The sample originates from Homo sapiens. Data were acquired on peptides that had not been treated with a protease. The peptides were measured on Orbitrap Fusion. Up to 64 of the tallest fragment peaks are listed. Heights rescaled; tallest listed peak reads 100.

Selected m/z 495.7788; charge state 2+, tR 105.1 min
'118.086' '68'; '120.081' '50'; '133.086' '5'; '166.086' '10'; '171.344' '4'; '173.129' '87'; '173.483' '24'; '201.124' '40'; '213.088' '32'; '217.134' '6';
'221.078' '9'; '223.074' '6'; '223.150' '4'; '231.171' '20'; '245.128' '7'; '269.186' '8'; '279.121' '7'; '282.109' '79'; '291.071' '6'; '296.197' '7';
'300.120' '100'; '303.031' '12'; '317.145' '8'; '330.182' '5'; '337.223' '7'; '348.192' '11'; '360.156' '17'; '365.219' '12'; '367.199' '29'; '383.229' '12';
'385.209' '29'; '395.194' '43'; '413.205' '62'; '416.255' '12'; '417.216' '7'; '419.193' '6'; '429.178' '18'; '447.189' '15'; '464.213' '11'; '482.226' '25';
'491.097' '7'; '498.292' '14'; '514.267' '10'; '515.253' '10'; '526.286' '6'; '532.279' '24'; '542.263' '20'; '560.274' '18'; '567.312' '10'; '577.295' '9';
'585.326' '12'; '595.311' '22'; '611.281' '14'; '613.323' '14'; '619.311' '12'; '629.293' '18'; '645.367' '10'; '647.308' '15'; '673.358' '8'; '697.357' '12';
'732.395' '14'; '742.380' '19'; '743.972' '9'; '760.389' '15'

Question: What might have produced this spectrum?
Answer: SLFPDSLIV
Chance of being right: 0.99
Runners-up: none

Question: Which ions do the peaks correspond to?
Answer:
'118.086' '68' y1; '120.081' '50' imm(F); '133.086' '5' ?; '166.086' '10' ?; '171.344' '4' ?; '173.129' '87' a2; '173.483' '24' ?; '201.124' '40' b2; '213.088' '32' ?; '217.134' '6' ?;
'221.078' '9' ?; '223.074' '6' ?; '223.150' '4' ?; '231.171' '20' y2; '245.128' '7' ?; '269.186' '8' ?; '279.121' '7' ?; '282.109' '79' internal PDS-H2O; '291.071' '6' ?; '296.197' '7' ?;
'300.120' '100' internal PDS; '303.031' '12' ?; '317.145' '8' ?; '330.182' '5' b3-H2O; '337.223' '7' ?; '348.192' '11' b3; '360.156' '17' internal FPD; '365.219' '12' ?; '367.199' '29' ?; '383.229' '12' ?;
'385.209' '29' ?; '395.194' '43' ?; '413.205' '62' internal PDSL; '416.255' '12' ?; '417.216' '7' ?; '419.193' '6' ?; '429.178' '18' ?; '447.189' '15' internal FPDS; '464.213' '11' ?; '482.226' '25' ?;
'491.097' '7' ?; '498.292' '14' ?; '514.267' '10' ?; '515.253' '10' ?; '526.286' '6' internal PDSLI; '532.279' '24' a5; '542.263' '20' b5-H2O; '560.274' '18' b5; '567.312' '10' ?; '577.295' '9' ?;
'585.326' '12' ?; '595.311' '22' ?; '611.281' '14' ?; '613.323' '14' ?; '619.311' '12' a6; '629.293' '18' b6-H2O; '645.367' '10' ?; '647.308' '15' b6; '673.358' '8' ?; '697.357' '12' ?;
'732.395' '14' a7; '742.380' '19' b7-H2O; '743.972' '9' ?; '760.389' '15' b7